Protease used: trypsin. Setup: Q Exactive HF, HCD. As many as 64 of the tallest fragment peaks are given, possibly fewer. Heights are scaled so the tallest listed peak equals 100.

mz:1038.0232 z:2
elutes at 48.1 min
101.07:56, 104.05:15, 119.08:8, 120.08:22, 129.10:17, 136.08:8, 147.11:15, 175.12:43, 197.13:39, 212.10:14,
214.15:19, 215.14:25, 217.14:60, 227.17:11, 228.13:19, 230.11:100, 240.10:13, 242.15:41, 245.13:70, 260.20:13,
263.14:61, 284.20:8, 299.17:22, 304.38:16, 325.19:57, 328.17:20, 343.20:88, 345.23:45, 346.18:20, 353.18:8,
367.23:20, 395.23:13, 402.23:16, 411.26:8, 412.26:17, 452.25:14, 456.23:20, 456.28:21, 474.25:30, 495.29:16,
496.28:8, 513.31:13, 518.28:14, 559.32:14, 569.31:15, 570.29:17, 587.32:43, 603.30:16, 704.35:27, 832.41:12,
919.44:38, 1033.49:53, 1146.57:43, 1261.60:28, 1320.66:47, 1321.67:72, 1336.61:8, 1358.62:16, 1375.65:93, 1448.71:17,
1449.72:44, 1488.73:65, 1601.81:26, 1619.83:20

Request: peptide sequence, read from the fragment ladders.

Taking the precursor at m/z 1038.0232 with its charge of 2+, we get a neutral mass of 2074.032 Da.

Here is the y series, read from the C-terminus and starting from water plus a proton (19.018):
y1 175.12: +156.10 = R
y3 345.23: +170.11 = tentatively A + V, or G + L/I, order unknown
y5 603.30: +258.07 = possibly E + E
y6 704.35: +101.05 = T
y7 832.41: +128.06 = Q
y8 919.44: +87.03 = S
y9 1033.49: +114.05 = N
y10 1146.57: +113.08 = L/I
y11 1261.60: +115.03 = D
y12 1375.65: +114.05 = N
y13 1488.73: +113.08 = L/I
From the end of the y ladder to the whole peptide (MH+): 586.31 = a gap, not read here

b series, reading in from the N-terminus, initial value a proton (1.007):
b2 245.13: +244.12 = tentatively F + P, or L/I + M, order unknown
b3 346.18: +101.05 = T
b5 587.32: +241.14 = tentatively L/I + Q, order unknown

Result: [gap 244.12]T[gap 241.14]LNDLNSQT[gap 258.07][gap 170.11]R, incomplete where a mass is shown. I and L are not distinguished.

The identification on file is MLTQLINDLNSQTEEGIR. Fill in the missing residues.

244.12 Da is ML, whose residues add up to 244.125.
241.14 Da is QL, whose residues add up to 241.143.
258.07 Da is EE, whose residues add up to 258.085.
170.11 Da is GI, whose residues add up to 170.106.
Calculated mass 2074.036 Da; observed 2074.032 Da.

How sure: confident
What each peak is: 175.12 y1+, 345.23 y3+, 603.30 y5+, 704.35 y6+, 832.41 y7+, 919.44 y8+, 1033.49 y9+, 1146.57 y10+, 1261.60 y11+, 1375.65 y12+, 1488.73 y13+, 245.13 b2+, 346.18 b3+, 587.32 b5+, 1358.62 y12-NH3+, 328.17 b3-H2O+, 456.23 b4-H2O+, 569.31 b5-H2O+, 570.29 b5-NH3+, 217.14 a2+, 197.13 int LT-H2O, 212.10 int TQ-H2O, 214.15 int QL-CO, 215.14 int LT, 227.17 int LI, 228.13 int IN, 230.11 int TQ, 242.15 int QL, 325.19 int LTQ-H2O, 343.20 int LTQ, 456.28 int LTQL, 101.07 imm Q, 104.05 imm M